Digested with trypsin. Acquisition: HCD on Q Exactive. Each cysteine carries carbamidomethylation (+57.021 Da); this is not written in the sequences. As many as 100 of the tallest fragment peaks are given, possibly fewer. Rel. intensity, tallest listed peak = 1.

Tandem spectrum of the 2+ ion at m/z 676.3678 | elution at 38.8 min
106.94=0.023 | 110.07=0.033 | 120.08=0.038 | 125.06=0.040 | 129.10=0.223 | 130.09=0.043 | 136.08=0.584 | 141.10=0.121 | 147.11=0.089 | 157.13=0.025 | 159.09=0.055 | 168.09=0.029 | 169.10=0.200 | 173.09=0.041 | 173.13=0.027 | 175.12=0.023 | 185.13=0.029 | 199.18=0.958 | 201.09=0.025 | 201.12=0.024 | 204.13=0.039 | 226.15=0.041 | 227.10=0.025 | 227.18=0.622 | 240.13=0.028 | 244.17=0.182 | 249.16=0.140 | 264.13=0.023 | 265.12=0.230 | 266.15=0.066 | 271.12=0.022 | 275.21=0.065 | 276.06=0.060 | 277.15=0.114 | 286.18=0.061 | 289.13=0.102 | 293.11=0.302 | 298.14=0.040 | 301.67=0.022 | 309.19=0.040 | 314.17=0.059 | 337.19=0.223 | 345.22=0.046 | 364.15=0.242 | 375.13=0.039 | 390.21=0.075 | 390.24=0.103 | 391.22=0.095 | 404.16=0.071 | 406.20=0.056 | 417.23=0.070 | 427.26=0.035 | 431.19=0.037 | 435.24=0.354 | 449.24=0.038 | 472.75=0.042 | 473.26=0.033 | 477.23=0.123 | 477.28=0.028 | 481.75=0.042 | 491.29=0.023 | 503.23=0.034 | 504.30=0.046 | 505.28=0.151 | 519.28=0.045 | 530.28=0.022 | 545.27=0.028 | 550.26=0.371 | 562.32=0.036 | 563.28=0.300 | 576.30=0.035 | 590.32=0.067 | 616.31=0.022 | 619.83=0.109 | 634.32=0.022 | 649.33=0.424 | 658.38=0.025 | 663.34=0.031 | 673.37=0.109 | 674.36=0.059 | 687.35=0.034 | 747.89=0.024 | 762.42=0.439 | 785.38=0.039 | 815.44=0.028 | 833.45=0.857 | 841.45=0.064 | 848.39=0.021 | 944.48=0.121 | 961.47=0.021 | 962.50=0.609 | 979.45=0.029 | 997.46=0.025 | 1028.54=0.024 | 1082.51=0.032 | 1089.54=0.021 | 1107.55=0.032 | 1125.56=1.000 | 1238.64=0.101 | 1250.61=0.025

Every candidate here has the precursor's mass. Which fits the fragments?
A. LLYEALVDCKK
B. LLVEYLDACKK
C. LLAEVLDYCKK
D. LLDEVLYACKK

Answer A: LLYEALVDCKK.

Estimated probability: 99%
Assigned peaks: 1125.56 (y9), 199.18 (a2), 833.45 (y7), 227.18 (b2), 962.50 (y8), 136.08 (immonium Y), 762.42 (y6), 649.33 (y5), 550.26 (y4), 435.24 (y3), 293.11 (int. YE), 563.28 (y9++), 364.15 (int. YEA), 265.12 (int. YE-CO), 129.10 (y1-H2O), 249.16 (int. LY-CO), 477.23 (int. LYEA), 944.48 (y8-H2O), 277.15 (int. LY), 619.83 (y10++), 390.24 (b3), 289.13 (int. CK), 1238.64 (y10), 147.11 (y1), 404.16 (int. DCK), 417.23 (y7++), 590.32 (b5), 275.21 (y2), 276.06 (int. DC), 314.17 (int. EAL), 406.20 (int. LYE), 519.28 (b4), 130.09 (y1-NH3), 481.75 (y8++), 472.75 (y8-H2O++), 173.09 (int. EA-CO), 375.13 (int. VDC), 562.32 (a5), 503.23 (int. VDCK), 1107.55 (y9-H2O), 185.13 (int. AL), 815.44 (y7-H2O), 201.09 (int. EA), 157.13 (int. AL-CO), 491.29 (a4)